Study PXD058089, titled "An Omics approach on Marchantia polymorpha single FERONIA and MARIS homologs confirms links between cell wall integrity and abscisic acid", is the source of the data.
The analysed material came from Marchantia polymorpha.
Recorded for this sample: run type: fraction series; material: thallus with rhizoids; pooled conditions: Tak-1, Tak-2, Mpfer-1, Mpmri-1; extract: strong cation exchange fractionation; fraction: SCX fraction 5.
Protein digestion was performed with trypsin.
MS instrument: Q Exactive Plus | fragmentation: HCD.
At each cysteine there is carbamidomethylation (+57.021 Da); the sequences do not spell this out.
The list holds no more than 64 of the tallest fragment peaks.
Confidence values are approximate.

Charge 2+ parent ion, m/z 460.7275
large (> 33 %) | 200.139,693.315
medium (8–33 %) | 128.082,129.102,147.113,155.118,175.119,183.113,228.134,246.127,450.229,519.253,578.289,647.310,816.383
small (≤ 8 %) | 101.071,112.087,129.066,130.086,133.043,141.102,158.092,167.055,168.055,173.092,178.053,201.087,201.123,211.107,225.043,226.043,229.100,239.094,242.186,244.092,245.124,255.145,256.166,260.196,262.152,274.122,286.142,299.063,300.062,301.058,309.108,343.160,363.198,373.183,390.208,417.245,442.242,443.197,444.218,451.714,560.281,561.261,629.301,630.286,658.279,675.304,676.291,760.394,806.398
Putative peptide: NIDQSTSR (confidence 99%)
PTMs: none; Explained intensity: 52%; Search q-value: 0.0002; Measured neutral mass: 919.440 Da; Order not shown by the fragments: none
Matched peaks:
mz,ion
175.12,y1+
262.15,y2+
363.20,y3+
450.23,y4+
578.29,y5+
693.32,y6+
806.40,y7+
228.13,b2+
343.16,b3+
158.09,y1-NH3+
245.12,y2-NH3+
560.28,y5-H2O+
561.26,y5-NH3+
675.30,y6-H2O+
676.29,y6-NH3+
211.11,b2-NH3+
200.14,a2+
244.09,internal DQ
101.07,immonium Q
112.09,immonium R-NH3